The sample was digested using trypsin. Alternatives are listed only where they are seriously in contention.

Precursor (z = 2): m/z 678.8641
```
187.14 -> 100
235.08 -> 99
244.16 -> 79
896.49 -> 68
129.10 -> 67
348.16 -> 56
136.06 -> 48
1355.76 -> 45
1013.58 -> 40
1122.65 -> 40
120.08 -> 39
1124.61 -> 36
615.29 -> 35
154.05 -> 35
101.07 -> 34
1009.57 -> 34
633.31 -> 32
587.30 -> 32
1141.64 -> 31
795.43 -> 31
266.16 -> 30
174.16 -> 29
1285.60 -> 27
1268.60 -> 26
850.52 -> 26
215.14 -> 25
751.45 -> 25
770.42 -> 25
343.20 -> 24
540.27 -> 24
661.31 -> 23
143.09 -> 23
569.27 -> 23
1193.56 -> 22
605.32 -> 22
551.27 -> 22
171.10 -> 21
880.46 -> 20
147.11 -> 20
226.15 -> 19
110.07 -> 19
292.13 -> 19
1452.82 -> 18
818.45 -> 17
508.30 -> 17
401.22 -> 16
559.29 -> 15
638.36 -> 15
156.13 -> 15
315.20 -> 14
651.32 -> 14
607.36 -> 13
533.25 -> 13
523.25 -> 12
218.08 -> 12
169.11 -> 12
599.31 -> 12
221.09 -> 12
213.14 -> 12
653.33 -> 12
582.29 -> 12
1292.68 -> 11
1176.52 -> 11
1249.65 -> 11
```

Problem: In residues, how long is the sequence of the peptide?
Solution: Residues: 12.

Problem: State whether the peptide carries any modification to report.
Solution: Yes: oxidation on M2.

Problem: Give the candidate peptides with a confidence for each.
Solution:
1. SM[+15.9949]LITGYFLAPK, probability 0.99

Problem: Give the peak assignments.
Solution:
- b2, 235.08
- y2, 244.16
- y8, 896.49
- y1-H2O, 129.10
- b3, 348.16
- y10, 1122.65
- immonium F, 120.08
- y9, 1009.57
- y7, 795.43
- y1, 147.11
- y2-H2O, 226.15
- y3, 315.20

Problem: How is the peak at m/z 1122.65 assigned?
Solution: The annotation at m/z 1122.65 is y10, which stands for the last 10 residues (LITGYFLAPK), charge 1+.

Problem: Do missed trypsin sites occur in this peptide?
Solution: The peptide contains none.

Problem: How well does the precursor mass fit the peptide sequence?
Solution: The mass error is -1.7 ppm, as the calculated m/z is 678.8652.